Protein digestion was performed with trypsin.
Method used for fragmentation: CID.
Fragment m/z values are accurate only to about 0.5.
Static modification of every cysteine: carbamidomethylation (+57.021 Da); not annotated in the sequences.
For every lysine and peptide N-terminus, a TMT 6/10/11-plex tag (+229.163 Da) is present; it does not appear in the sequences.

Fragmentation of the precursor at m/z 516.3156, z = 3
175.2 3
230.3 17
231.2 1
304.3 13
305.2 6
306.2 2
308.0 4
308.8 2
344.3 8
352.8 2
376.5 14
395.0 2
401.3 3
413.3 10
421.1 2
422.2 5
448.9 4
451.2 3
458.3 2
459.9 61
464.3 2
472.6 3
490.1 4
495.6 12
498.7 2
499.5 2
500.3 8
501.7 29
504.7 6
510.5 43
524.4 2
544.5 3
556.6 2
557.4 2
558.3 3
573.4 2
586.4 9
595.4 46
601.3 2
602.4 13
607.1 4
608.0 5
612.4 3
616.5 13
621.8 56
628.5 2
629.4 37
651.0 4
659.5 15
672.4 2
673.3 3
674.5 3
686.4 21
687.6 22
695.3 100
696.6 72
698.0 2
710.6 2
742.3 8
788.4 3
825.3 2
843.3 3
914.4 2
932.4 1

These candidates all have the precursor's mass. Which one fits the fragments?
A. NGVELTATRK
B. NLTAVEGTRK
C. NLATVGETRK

Pick A, NGVELTATRK.

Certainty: confident, 99%
Matched peaks:
376.5 y1
459.9 y6^2
524.4 y7^2
602.4 y9^2
344.3 b1
401.3 b2
500.3 b3
629.4 b4
586.4 b9^2
616.5 y3-17
612.4 b4-17
413.3 b6-18^2
448.9 b7-18^2
510.5 p-18^3